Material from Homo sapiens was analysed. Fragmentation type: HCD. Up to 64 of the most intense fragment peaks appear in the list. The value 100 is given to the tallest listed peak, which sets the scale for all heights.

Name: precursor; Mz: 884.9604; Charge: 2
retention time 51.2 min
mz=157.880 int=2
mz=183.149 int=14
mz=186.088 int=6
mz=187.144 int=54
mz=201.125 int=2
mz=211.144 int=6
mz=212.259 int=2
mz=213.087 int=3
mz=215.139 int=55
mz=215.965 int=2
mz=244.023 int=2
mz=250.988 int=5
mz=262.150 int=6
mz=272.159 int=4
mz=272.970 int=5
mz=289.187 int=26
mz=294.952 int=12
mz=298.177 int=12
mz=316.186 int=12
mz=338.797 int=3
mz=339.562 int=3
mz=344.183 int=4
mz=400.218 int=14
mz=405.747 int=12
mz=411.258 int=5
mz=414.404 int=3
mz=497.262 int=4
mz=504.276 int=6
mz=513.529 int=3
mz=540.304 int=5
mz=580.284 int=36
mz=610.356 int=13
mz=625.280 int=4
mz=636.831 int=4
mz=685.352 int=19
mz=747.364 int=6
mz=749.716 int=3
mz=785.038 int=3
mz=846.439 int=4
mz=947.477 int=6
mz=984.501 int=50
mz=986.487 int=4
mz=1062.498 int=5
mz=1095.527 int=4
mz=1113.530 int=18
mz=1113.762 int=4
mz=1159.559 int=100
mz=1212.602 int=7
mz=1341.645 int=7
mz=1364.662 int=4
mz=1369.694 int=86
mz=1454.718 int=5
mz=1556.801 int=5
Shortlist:
1. TLGQPLPDTVQDLESR [high, 99%]
Mods: none | Theoretical neutral mass: 1767.9003 Da | Error: +3.4 ppm | Cleavages seen: 11 of 15 | Observed mass: 1767.906 Da
Assignments: 183.15 [internal PL-28], 186.09 [internal GQ], 187.14 [a2], 201.13 [internal TV], 211.14 [internal PL], 213.09 [internal PD], 215.14 [b2], 262.15 [y2], 272.16 [b3], 400.22 [b4], 504.28 [y4], 580.28 [y10^2+], 610.36 [b6], 636.83 [y11^2+], 685.35 [y12^2+], 747.36 [y6], 846.44 [y7], 947.48 [y8], 1062.50 [y9], 1159.56 [y10], 1369.69 [y12]